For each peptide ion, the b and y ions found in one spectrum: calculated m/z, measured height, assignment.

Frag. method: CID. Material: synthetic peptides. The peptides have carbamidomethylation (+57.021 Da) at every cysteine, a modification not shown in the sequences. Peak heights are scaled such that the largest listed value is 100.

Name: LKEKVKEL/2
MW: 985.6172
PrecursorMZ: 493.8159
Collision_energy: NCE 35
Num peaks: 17
242.1863 14 b2
244.6576 2 y4++
261.1445 6 y2
308.7050 6 y5++
363.7473 5 b6++
371.2289 14 b3
389.2395 13 y3
428.2686 49 b7++
437.2738 100 y7++
488.3079 3 y4
499.3239 2 b4
598.3923 19 b5
616.4028 11 y5
726.4872 13 b6
745.4454 44 y6
855.5298 6 b7
873.5404 5 y7

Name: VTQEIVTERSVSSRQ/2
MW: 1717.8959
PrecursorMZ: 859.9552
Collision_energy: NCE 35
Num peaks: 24
390.2096 2 y3
410.2252 8 y7++
458.2245 8 b4
477.2416 6 y4
525.2703 4 y9++
571.3086 6 b5
574.8046 4 y10++
576.3100 6 y5
631.3466 43 y11++
663.3420 18 y6
665.3541 2 b12++
670.3770 6 b6
695.8679 8 y12++
759.8972 6 y13++
771.4247 37 b7
786.9207 100 b14++
810.4210 8 y14++
819.4431 22 y7
900.4673 2 b8
1056.5684 10 b9
1143.6005 4 b10
1242.6688 12 b11
1329.7009 6 b12
1416.7329 2 b13

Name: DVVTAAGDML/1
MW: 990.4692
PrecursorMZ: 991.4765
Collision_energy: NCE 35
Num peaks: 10
415.2187 1 b4
486.2558 5 b5
506.2279 8 y5
557.2930 20 b6
577.2650 11 y6
614.3144 8 b7
678.3127 21 y7
729.3414 40 b8
777.3811 7 y8
860.3818 100 b9

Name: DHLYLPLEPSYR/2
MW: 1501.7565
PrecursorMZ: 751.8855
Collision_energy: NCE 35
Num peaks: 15
253.0931 12 b2
366.1772 27 b3
522.2671 16 y4
529.2405 26 b4
625.8426 3 y10++
642.3246 63 b5
651.3097 4 y5
694.3721 7 y11++
764.3937 1 y6
852.4614 2 b7
861.4465 100 y7
974.5306 35 y8
981.5040 11 b8
1137.5939 31 y9
1250.6780 13 y10